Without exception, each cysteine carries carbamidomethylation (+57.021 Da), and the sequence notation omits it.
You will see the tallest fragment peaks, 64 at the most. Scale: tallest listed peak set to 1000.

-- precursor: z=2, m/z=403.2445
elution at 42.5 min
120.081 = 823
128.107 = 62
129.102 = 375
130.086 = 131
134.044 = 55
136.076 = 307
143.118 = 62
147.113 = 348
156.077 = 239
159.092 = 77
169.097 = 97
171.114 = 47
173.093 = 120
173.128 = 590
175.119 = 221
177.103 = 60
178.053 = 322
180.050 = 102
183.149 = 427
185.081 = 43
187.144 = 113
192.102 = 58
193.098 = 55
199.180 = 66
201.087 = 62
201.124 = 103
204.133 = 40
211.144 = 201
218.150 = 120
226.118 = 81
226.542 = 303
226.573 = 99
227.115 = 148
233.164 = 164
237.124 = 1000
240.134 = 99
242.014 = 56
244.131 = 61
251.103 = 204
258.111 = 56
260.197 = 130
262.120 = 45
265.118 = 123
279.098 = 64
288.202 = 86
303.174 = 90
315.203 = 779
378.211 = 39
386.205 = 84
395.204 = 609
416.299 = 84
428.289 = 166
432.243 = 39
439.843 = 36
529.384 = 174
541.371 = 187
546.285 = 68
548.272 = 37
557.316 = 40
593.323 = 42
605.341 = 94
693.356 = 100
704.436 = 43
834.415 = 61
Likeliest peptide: TYLLPAK
Confidence in the match: firm, 99%
Formula: C39H64N8O10
Calculated monoisotopic mass: 804.4745 Da
Error: -0.1 ppm
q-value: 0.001
Protein: Copper amine oxidase N-terminal domain-containing protein (CBS1_02210, A0ABX5QQH7)
Measured neutral mass: 804.474 Da
Residues the ladder does not order: none
Assigned peaks:
147.113  y1
218.150  y2
315.203  y3
428.289  y4
541.371  y5
704.436  y6
265.118  b2
129.102  y1-18
130.086  y1-17
201.124  y2-17
237.124  a2
136.076  Imm-Y

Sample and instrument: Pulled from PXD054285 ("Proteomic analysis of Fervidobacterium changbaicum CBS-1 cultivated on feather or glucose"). The sample under study is from Fervidobacterium changbaicum. Proteolysis was carried out with trypsin. Acquisition instrument: Orbitrap Exploris 480.